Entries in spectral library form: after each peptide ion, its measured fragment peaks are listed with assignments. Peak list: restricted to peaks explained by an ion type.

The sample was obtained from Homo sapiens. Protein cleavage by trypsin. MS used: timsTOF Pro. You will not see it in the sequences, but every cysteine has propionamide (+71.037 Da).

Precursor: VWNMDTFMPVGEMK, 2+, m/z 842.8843
258.158 (847) "a2"
286.157 (2434) "b2"
301.131 (1357) "int WN"
383.195 (584) "int PVGE"
400.204 (1225) "b3"
464.217 (1188) "y4"
547.194 (1162) "int WNMD"
563.285 (687) "y5"
646.271 (458) "b5"
660.338 (10000) "y6"
730.287 (681) "b6-NH3"
791.379 (2815) "y7"
793.338 (568) "y13^2"
793.842 (810) "y13^2+i"
833.867 (671) "precursor-H2O^2"
877.361 (618) "b7-NH3"
894.384 (578) "b7"
895.388 (604) "b7+i"
938.448 (3542) "y8"
1039.495 (3135) "y9"
1154.520 (2830) "y10"
1285.565 (2085) "y11"
1399.600 (2454) "y12"
Confidence: near certain, 99%

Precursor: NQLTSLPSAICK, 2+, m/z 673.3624
321.160 (1920) "y2"
356.193 (1896) "b3"
457.240 (1735) "b4"
639.342 (832) "b6-H2O"
664.350 (2542) "precursor-H2O^2"
664.849 (4231) "precursor-NH3^2"
689.366 (10000) "y6"
802.456 (2959) "y7"
889.480 (3948) "y8"
990.527 (4558) "y9"
1103.611 (4927) "y10"
Confidence: near certain, 99%

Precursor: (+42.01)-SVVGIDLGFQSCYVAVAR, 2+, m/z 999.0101
246.159 (656) "y2"
328.186 (4324) "b3"
385.208 (10000) "b4"
416.262 (2817) "y4"
498.292 (6250) "b5"
515.334 (731) "y5"
613.319 (2610) "b6"
726.400 (1302) "b7"
750.369 (396) "y13^2"
783.427 (2742) "b8"
798.399 (698) "y14-NH3^2"
835.409 (420) "y7-NH3"
835.427 (491) "y15^2"
852.437 (1373) "y7"
939.469 (3525) "y8"
1050.487 (660) "y9-NH3"
1067.527 (3625) "y9"
1145.576 (533) "b11"
1214.593 (2162) "y10"
1271.623 (4478) "y11"
1499.739 (883) "y13"
Confidence: near certain, 99%

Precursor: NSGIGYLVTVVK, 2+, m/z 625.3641
246.180 (1968) "y2"
259.105 (884) "b3"
314.206 (1111) "int LVT"
327.242 (937) "y3-H2O"
334.177 (1499) "int IGY"
354.177 (1085) "b4-H2O"
399.262 (923) "int VTVV"
446.301 (3040) "y4"
545.374 (870) "y5"
616.367 (950) "precursor-H2O^2"
658.452 (2771) "y6"
687.343 (1339) "b7-H2O"
821.510 (4028) "y7"
878.535 (10000) "y8"
991.612 (1754) "y9"
1048.643 (3762) "y10"
1049.642 (3816) "y10+i"
Confidence: near certain, 99%